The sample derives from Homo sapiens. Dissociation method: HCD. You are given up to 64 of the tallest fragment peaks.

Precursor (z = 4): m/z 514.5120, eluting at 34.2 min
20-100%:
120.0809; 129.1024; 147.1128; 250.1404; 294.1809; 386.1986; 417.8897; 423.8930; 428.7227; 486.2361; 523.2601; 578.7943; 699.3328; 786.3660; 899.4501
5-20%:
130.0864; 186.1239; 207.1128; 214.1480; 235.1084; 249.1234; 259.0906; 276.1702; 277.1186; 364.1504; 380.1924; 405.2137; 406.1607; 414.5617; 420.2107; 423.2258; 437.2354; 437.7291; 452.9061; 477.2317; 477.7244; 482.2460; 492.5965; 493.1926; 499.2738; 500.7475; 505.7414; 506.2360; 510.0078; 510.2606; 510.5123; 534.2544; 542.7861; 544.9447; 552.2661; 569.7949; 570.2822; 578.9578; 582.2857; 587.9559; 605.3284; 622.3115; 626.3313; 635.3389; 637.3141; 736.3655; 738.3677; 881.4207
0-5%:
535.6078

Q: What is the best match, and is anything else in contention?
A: RRADKNDDGKLSFEEFK
Confidence: 99%
Close rivals: none found

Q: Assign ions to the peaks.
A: y1+ = 147.1128 | y2+ = 294.1809 | y3+ = 423.2258 | y4+ = 552.2661 | y5+ = 699.3328 | y6+ = 786.3660 | y7+ = 899.4501 | y9++ = 542.7861 | b4+ = 499.2738 | b4++ = 250.1404 | b7++ = 428.7227 | b8++ = 486.2361 | b10++ = 578.7943 | b10+++ = 386.1986 | b11++ = 635.3389 | b11+++ = 423.8930 | b12+++ = 452.9061 | b14+++ = 544.9447 | b15++ = 881.4207 | b15+++ = 587.9559 | y1-H2O+ = 129.1024 | y1-NH3+ = 130.0864 | y2-H2O+ = 276.1702 | y3-H2O+ = 405.2137 | y4-H2O+ = 534.2544 | b4-NH3+ = 482.2460 | b7-NH3++ = 420.2107 | b8-H2O++ = 477.2317 | b8-NH3++ = 477.7244 | b9-H2O++ = 505.7414 | b9-NH3++ = 506.2360 | b10-H2O++ = 569.7949 | b10-NH3++ = 570.2822 | b11-H2O++ = 626.3313 | precursor-H2O++++ = 510.0078 | GK internal = 186.1239 | SF-CO internal = 207.1128 | SF internal = 235.1084 | FE-CO internal = 249.1234 | EE internal = 259.0906 | FE internal = 277.1186 | SFE internal = 364.1504 | FEE internal = 406.1607 | SFEE internal = 493.1926 | F immonium = 120.0809

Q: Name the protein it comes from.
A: N-terminal EF-hand calcium-binding protein 1 (NECAB1, Q8N987), residues 36 to 52.